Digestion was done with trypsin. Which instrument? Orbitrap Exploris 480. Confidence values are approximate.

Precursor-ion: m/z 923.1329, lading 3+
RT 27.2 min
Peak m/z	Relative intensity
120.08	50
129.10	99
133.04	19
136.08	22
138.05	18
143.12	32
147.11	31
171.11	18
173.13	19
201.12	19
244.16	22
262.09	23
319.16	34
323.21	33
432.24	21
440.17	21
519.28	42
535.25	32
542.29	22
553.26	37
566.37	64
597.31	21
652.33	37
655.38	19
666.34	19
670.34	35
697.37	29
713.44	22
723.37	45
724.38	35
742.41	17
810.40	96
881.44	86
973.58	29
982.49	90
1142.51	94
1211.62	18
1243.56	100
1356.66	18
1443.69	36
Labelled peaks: 147.11 y1 +K; 982.49 y10; 1142.51 y11 +C[Carbamidomethyl]; 1243.56 y12 +T; 1356.66 y13 +L; 1443.69 y14 +S; 670.34 b7; 1211.62 b12; 129.10 y1-H2O; 440.17 b5-H2O; 553.26 b6-H2O; 652.33 b7-H2O; 597.31 b12-H2O^2+; 697.37 b14-H2O^2+; 173.13 int. SL-CO; 201.12 int. SL; 262.09 int. TC[Carbamidomethyl]; 120.08 immonium F; 133.04 immonium C(cam)
Peptide candidates: {"ESGPSLVKPSQTLSLTC[Carbamidomethyl]AASGFSLSDK": "probable, 90%"}
Calculated monoisotopic mass: 2766.3746 Da; Mass error: +0.8 ppm; Explained intensity: 52%; Bond coverage: 8 of 26; Order not shown by the fragments: E1-V7, K8-T12, A18-D26